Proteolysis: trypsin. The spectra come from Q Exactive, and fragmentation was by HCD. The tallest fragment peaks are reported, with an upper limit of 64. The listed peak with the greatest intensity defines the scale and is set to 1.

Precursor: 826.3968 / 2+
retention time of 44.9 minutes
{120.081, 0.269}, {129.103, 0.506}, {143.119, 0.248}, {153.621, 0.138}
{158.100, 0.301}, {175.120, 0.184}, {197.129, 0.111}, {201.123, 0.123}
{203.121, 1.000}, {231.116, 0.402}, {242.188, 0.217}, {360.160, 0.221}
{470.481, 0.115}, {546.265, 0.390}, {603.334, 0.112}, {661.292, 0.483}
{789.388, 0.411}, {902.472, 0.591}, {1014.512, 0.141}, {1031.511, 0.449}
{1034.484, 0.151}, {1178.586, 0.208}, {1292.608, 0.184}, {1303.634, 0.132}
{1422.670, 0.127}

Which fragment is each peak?
175.120 is y1 | 546.265 is y4 | 661.292 is y5 | 789.388 is y6 | 902.472 is y7 | 1031.511 is y8 | 1178.586 is y9 | 231.116 is b2 | 360.160 is b3 | 203.121 is a2 | 242.188 is int IK | 120.081 is Imm-F

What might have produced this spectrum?
MVENFEIKDEQNR, highly likely

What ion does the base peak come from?
The annotation at m/z 203.121 is a2, which stands for the first 2 residues (MV), charge 1+, minus CO.

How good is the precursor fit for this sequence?
Computed m/z 826.3909, giving +7.2 ppm error.